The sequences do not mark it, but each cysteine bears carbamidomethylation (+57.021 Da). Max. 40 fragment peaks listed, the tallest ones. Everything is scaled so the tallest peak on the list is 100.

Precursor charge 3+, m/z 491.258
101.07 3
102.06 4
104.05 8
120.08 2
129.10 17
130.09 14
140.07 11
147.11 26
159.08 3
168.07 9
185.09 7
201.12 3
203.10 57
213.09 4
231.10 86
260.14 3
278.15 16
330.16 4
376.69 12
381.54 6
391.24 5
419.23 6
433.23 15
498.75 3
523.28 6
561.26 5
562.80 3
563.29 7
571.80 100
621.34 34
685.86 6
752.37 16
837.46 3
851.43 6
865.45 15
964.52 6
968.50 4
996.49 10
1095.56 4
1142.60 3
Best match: TEVPGPRSQELMK 0.99
Modified residues: none
Formula: C62H106N18O21S
Intensity explained: 73%
Bond coverage: 7 of 12
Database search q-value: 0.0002
From protein: 4-aminobutyrate aminotransferase, mitochondrial (ABAT, P80404)
Position in protein: 48-60
Organism: Homo sapiens
Precursor neutral mass: 1470.752 Da
Residues whose order the peaks leave open: G5-E10
Identified fragments: y10^2 571.80; b2 231.10; a2 203.10; y11^2 621.34; y1 147.11; y1-H2O 129.10; y2 278.15; y1-NH3 130.09; immonium M 104.05; y9^2 523.28; y12^2 685.86; y10^3 381.54; y3 391.24; b2-H2O 213.09; b3 330.16; immonium E 102.06; immonium Q 101.07; y2-H2O 260.14; y10 1142.60; y10-H2O^2 562.80

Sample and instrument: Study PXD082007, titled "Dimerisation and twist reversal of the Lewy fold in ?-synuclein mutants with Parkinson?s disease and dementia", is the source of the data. Sample: Homo sapiens. Recorded for this sample: material: brain; extract: sarkosyl-insoluble fraction; method: label-free LC-MS/MS, Q Exactive Plus. Digest: trypsin. Precursors were fragmented using HCD.